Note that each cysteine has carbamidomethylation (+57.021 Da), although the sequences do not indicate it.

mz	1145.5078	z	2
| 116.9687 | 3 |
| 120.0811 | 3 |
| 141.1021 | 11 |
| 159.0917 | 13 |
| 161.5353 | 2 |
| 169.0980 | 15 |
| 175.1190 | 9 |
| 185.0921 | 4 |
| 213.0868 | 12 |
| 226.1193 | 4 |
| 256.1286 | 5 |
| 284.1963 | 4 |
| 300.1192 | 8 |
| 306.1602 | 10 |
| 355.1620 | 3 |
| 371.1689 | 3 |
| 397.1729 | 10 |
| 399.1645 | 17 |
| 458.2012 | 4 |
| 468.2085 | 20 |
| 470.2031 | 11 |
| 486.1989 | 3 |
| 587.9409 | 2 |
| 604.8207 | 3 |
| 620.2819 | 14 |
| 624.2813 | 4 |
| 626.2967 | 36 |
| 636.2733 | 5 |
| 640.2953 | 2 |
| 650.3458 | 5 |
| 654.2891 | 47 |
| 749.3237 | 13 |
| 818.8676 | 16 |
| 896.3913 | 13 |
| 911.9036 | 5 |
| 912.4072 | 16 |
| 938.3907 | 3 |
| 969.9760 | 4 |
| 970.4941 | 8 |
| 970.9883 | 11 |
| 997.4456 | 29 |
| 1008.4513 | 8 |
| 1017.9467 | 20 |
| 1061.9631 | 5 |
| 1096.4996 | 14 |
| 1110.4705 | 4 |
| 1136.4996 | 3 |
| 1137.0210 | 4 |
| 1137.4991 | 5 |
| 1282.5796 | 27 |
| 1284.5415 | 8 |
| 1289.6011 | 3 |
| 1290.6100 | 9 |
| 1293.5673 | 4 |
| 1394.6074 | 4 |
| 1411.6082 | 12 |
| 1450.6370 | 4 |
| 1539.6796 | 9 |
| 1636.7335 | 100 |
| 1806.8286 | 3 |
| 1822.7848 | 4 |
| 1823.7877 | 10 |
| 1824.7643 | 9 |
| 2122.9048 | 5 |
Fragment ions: {"120.0811": "immonium F", "141.1021": "a2", "159.0917": "immonium W", "169.0980": "b2", "175.1190": "y1", "185.0921": "internal PS", "213.0868": "internal PD", "226.1193": "internal PQ", "256.1286": "b3", "300.1192": "internal SPD", "306.1602": "y2", "355.1620": "internal PQE", "397.1729": "internal PSPD", "399.1645": "internal PDW", "468.2085": "b5", "486.1989": "internal SPDW", "620.2819": "y5", "624.2813": "internal PDWPQ", "626.2967": "a6", "636.2733": "b6-H2O", "640.2953": "internal PQEGEV", "654.2891": "b6", "749.3237": "y6", "818.8676": "y14 2+", "896.3913": "y7", "911.9036": "y15 2+", "997.4456": "y8", "1008.4513": "b9", "1017.9467": "y17 2+", "1096.4996": "y9", "1136.4996": "prec-H2O 2+", "1282.5796": "y11", "1293.5673": "b12", "1394.6074": "b13", "1411.6082": "y12", "1539.6796": "y13", "1636.7335": "y14", "1822.7848": "y15"}
Plausible peptides:
  APSPDWPQEGEVTFENAEMR, 0.99
Modified residues: none; Theoretical neutral mass: 2289.0008 Da; Precursor error: +0.1 ppm; Bond coverage: 14 of 19; Protein match: ATP-binding cassette sub-family C member 5 (ABCC5, O15440); Position in protein: 1182-1201; Organism: Homo sapiens; Observed mass: 2289.001 Da; Order not fixed by the main ion series: A1-P2, P4-D5, G10-E11, N16-E18

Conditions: The specimen is from Homo sapiens. The proteins were cleaved with trypsin. Spectra were acquired by HCD fragmentation.